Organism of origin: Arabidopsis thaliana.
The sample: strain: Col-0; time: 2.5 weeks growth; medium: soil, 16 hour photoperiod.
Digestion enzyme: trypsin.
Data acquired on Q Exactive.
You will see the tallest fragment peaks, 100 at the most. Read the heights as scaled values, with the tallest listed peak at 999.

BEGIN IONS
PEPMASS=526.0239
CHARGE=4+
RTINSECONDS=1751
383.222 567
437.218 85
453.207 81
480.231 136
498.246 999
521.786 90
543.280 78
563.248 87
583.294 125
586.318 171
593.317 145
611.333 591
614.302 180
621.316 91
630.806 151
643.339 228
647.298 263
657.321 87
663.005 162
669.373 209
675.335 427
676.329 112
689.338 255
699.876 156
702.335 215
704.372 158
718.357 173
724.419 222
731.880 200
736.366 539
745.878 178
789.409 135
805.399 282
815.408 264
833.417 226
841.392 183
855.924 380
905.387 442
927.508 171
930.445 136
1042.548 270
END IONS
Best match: LKEDSEIDKDGFLIN(+0.98)HAR (confidence 90%)
Mods: deamidation on N15; Precursor mass error: +8.4 ppm; Share of listed intensity explained: 38%; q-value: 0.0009; Neutral mass: 2100.066 Da; Order taken from the database: L1-E6, K9-F12, H16-R18
Peak assignments:
y4: 498.246
y5: 611.333
y3: 383.222
b7: 815.408
b12++: 689.338
y6: 724.419
b6: 702.335
b13++: 745.878
y10++: 586.318
b8: 930.445
internal IN(+0.98)HA: 437.218